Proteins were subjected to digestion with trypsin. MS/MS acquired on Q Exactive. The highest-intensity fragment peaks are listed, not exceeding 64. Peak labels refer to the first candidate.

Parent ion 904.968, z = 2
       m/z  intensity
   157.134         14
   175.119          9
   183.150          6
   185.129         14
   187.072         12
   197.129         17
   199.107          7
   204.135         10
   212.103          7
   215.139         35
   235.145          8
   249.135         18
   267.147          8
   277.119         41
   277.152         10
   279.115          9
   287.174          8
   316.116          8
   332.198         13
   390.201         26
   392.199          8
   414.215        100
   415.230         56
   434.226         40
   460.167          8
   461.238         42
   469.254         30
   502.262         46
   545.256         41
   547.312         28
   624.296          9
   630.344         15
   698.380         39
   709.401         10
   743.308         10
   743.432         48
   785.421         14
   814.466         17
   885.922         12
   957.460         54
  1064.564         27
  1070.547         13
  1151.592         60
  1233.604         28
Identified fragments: 249.135 [b(2)-H2O] | 267.147 [b(2)] | 392.199 [FML internal] | 414.215 [b(3)] | 434.226 [y(4)] | 545.256 [b(4)] | 547.312 [y(5)] | 743.432 [y(7)] | 814.466 [y(8)] | 1064.564 [y(10)] | 1151.592 [y(11)]
Suggested sequence: IH[+15.9949]FMLSSYAPVISAEK
Match confidence: 0.70